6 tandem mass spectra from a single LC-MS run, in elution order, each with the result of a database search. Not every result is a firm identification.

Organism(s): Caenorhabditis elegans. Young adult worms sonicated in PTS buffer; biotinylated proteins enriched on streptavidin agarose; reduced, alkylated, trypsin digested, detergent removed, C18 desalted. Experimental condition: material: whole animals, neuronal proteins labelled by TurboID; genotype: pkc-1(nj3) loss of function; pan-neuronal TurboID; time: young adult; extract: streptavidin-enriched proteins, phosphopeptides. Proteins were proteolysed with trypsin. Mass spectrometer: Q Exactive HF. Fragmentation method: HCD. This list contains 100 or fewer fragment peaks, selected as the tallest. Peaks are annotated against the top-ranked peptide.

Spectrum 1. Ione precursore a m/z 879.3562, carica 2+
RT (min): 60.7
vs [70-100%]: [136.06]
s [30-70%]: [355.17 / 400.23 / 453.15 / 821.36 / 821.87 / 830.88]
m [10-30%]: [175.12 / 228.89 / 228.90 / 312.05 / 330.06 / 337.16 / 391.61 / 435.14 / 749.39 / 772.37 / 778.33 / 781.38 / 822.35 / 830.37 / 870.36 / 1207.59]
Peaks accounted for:
y1+	175.12
y3+	400.23
y6+	778.33
b3+	453.15
y11-H3PO4+	1207.59
b3-H3PO4+	355.17
b3-H2O+	435.14
prec-H3PO4++	830.37
prec-H2O++	870.36
prec-H3PO4++ 13C	830.88
Candidate: ERS(+79.97)PPSM(+15.99)VPNS(+79.97)PQR
P(correct): 85%
Alternatives: none of these [15%]
Elemental formula: C65H110N22O29P2S
Calculated monoisotopic mass: 1756.7005 Da
Mass error: -1.5 ppm
Backbone bonds with an ion: 4 of 13

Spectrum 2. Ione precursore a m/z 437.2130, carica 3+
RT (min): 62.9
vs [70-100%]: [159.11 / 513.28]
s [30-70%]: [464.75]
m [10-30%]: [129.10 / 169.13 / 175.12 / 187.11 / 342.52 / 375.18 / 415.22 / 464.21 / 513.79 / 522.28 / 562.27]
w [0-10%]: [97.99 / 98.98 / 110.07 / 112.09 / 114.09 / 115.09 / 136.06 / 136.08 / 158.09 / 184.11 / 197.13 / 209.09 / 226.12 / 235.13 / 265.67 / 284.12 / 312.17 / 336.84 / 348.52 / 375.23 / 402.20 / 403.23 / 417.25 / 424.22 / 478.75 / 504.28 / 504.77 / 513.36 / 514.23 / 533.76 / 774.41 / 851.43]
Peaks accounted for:
y1+	175.12
y3+	403.23
y7++	464.21
y9++	562.27
y9+++	375.18
b2+	187.11
y1-NH3+	158.09
y7-H3PO4++	415.22
y8-H3PO4++	464.75
y9-H3PO4++	513.28
a2+	159.11
VP-CO internal	169.13
VP internal	197.13
R-NH3 immonium	112.09
Candidate: SVPVSRNS(+79.97)LDR
P(correct): 55%
Alternatives: SVPVS(+79.97)RNSLDR [45%]

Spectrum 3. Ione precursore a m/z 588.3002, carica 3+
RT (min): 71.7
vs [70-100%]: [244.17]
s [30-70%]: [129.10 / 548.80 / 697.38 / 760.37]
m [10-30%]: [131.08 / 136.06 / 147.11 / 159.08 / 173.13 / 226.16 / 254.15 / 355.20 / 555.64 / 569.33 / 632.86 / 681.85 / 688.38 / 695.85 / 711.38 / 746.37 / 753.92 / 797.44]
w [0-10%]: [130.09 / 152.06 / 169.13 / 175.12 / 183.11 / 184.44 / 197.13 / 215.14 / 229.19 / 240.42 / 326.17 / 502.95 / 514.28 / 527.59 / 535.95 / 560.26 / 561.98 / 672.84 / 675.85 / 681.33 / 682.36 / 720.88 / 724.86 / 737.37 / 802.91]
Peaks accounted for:
y1+	147.11
y2+	244.17
y5+	569.33
y11++	681.85
y12++	746.37
y13++	802.91
b2+	159.08
b9++	514.28
b12++	695.85
b13++	760.37
y1-H2O+	129.10
y1-NH3+	130.09
y2-H2O+	226.16
y3-H2O+	355.20
y11-H3PO4++	632.86
y11-H2O++	672.84
y12-H3PO4++	697.38
y12-H2O++	737.37
y13-H3PO4++	753.92
y14-H3PO4++	797.44
b3-H2O+	254.15
b10-H3PO4++	548.80
b13-H3PO4++	711.38
a2+	131.08
prec-H3PO4+++	555.64
PV-CO internal	169.13
PV internal	197.13
PVE internal	326.17
Candidate: ASIESLNRRS(+79.97)PVEPK
P(correct): 98%
Elemental formula: C71H124N23O27P
Calculated monoisotopic mass: 1761.8775 Da
Mass error: +0.7 ppm
Backbone bonds with an ion: 8 of 14

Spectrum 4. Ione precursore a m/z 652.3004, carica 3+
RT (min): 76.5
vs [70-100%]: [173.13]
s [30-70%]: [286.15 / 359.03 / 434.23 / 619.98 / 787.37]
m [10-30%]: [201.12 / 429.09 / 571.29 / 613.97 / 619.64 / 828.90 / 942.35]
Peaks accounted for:
y4+	434.23
y5+	571.29
y5++	286.15
y7+	787.37
b2+	201.12
b8+	942.35
y15-H3PO4++	828.90
a2+	173.13
prec-H3PO4+++	619.64
prec-H3PO4+++ 13C	619.98
Candidate: SIS(+79.97)SSREDLLSEHATSR
P(correct): 35%
Alternatives: SISS(+79.97)SREDLLSEHATSR [30%]; SISSS(+79.97)REDLLSEHATSR [25%]

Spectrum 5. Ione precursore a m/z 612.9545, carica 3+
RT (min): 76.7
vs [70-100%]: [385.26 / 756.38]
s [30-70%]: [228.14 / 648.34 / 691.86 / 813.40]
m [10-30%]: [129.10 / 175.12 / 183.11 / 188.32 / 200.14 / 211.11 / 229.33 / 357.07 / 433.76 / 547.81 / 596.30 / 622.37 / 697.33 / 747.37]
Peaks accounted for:
y1+	175.12
y3+	385.26
y10++	596.30
y12++	697.33
b2+	228.14
y6-H3PO4+	622.37
y12-H3PO4++	648.34
y13-H3PO4++	691.86
y14-H3PO4++	756.38
y15-H3PO4++	813.40
b2-NH3+	211.11
a2+	200.14
Candidate: LNESSDIDRSPAS(+79.97)PLR
P(correct): 85%
Alternatives: LNESSDIDRS(+79.97)PASPLR [10%]
Elemental formula: C72H122N23O31P
Calculated monoisotopic mass: 1835.8415 Da
Mass error: +0.1 ppm
Backbone bonds with an ion: 5 of 15

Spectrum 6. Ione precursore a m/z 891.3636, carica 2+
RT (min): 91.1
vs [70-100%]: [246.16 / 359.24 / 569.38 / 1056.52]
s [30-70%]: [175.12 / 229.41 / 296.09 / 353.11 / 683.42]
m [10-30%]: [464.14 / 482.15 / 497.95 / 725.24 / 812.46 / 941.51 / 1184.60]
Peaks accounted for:
y1+	175.12
y2+	246.16
y3+	359.24
y5+	569.38
y6+	683.42
y7+	812.46
y8+	941.51
y9+	1056.52
y10+	1184.60
Candidate: (+42.01)-SS(+79.97)DGEQDEENPILAR
P(correct): 55%
Alternatives: (+42.01)-S(+79.97)SDGEQDEENPILAR [45%]